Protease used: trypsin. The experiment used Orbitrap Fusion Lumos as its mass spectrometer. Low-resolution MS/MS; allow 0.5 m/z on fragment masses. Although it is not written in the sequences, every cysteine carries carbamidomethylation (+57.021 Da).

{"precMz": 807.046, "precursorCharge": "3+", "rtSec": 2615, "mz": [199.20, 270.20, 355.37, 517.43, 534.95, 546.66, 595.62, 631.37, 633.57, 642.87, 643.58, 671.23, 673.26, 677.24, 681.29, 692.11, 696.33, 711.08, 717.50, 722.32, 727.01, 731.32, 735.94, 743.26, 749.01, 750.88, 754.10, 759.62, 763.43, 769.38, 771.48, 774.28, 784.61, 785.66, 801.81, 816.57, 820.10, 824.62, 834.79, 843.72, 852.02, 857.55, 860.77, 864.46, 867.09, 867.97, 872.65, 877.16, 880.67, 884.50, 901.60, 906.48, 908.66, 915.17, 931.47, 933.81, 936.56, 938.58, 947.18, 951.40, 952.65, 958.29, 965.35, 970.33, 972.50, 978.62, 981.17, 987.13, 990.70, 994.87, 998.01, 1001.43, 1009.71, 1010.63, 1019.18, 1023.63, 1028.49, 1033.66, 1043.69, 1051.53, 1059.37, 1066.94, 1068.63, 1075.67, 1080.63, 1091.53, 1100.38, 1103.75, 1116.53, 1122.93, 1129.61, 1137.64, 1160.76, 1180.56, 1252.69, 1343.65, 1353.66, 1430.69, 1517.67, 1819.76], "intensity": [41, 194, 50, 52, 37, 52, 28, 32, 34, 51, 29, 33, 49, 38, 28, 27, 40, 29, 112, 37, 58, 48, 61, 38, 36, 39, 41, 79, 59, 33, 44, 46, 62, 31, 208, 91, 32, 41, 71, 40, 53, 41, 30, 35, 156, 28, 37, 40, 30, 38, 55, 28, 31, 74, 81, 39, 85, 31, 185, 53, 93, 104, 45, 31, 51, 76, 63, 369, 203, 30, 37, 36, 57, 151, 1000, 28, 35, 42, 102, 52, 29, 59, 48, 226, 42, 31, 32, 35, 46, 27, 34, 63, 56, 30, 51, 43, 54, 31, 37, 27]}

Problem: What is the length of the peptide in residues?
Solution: The peptide is 23 residues long.

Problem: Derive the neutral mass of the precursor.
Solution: By the relation M = (m/z − 1.00728) × 3, M is 2418.116 Da.

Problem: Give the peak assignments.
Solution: 936.56 y9 | 1051.53 y10 +D | 1180.56 y11 +E | 1343.65 y12 +Y | 1430.69 y13 +S | 1517.67 y14 +S | 816.57 y15++ +N | 867.09 y16++ +T | 947.18 y17++ +C | 990.70 y18++ +S | 1019.18 y19++ +G | 1075.67 y20++ +I | 717.50 y20+++ | 1160.76 y22++ +GL | 270.20 b3 +VGL | 884.50 b9-H2O

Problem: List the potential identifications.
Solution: VGLIGSCTNSSYEDM(ox)GRSTAVAK
Confidence in the match: high, 99%